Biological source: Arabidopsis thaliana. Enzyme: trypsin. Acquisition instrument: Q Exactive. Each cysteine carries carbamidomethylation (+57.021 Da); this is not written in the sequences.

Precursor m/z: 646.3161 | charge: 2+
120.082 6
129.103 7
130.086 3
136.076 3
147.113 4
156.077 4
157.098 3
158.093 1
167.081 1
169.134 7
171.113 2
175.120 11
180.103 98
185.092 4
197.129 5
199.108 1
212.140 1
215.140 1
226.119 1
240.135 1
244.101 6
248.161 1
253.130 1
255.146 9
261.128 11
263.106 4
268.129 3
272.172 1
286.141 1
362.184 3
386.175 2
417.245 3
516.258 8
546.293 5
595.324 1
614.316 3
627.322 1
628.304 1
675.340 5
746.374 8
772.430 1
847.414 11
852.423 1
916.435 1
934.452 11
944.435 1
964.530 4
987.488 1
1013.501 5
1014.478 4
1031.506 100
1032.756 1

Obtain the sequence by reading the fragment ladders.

Given a precursor m/z of 646.3161 and a charge of 2+, the neutral mass equals 1290.618 Da.

y series, C-terminal end first, starting from the mass of water plus a proton (19.018):
y1 175.120: +156.102 = R
y3 417.245: +242.125 = a gap that fits E + L/I, or K + N (order open)
y4 546.293: +129.048 = E
y5 675.340: +129.047 = E
y6 746.374: +71.034 = A
y7 847.414: +101.040 = T
y8 934.452: +87.038 = S
y9 1031.506: +97.054 = P
Delta mass, final y ion to intact peptide (MH+): 260.12 = a gap that fits L/I + M(+15.99), or P + Y (order open)

Result: [260.12]PSTAEE[242.125]R, incomplete where a mass is shown.

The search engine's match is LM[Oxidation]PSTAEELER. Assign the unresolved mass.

260.12: LM[Oxidation], 260.119 by calculation
242.125: LE, 242.127 by calculation
The peptide's calculated mass is 1290.613 Da.

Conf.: confident, 99%
Peak assignments: y9 at 1031.506; y7 at 847.414; y1 at 175.120; y8 at 934.452; b2 at 261.128; y9++ at 516.258; y6 at 746.374; y4 at 546.293; y5 at 675.340; b2-CH4SO at 197.129; y9-H2O at 1013.501; y9-NH3 at 1014.478; int. PS at 185.092; precursor-CH4SO++ at 614.316; int. PS-CO at 157.098; int. PST-H2O at 268.129; y3 at 417.245; y8-H2O at 916.435; int. PS-H2O at 167.081; int. PST at 286.141; y1-NH3 at 158.093